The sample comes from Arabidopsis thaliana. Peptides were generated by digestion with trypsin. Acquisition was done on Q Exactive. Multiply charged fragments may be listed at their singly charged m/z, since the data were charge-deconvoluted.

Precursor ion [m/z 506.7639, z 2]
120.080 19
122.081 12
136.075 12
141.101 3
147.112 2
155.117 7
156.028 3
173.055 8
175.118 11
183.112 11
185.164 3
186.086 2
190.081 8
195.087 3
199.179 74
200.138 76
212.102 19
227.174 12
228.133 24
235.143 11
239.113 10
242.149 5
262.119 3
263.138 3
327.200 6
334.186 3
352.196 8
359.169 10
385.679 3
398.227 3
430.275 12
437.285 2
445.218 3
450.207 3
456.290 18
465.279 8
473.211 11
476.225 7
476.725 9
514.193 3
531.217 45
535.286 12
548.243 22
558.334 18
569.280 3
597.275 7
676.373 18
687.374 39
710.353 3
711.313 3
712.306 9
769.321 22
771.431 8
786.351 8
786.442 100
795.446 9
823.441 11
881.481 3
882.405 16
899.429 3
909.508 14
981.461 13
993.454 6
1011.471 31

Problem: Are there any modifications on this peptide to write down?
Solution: No modifications to list.

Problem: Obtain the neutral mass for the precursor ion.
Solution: It is 1011.513 Da, since (m/z − 1.00728) × 2 gives that value.

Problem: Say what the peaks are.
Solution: 120.08: imm. F, 173.06: y2-NH3+, 190.08: y2+, 199.18: a2+, 227.17: b2+, 334.19: internal ITH-H2O, 352.20: internal ITH, 359.17: internal PNF, 437.29: a4+, 450.21: internal THPN, 465.28: b4+, 473.21: internal PNFN, 531.22: y5-NH3+, 548.24: y5+, 676.37: b6+, 769.32: y7-NH3+, 786.35: y7+, 795.45: a7+, 823.44: b7+, 882.41: y8-NH3+, 899.43: y8+

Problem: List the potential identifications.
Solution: IITHPNFNG
Certainty: 0.98
Other possibilities: -

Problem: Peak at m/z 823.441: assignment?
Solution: The peak at m/z 823.441 comes from b7+, that is, the first 7 residues (IITHPNF), charge 1+.

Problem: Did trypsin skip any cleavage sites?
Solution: Zero.

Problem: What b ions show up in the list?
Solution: b2, b4, b6 and b7.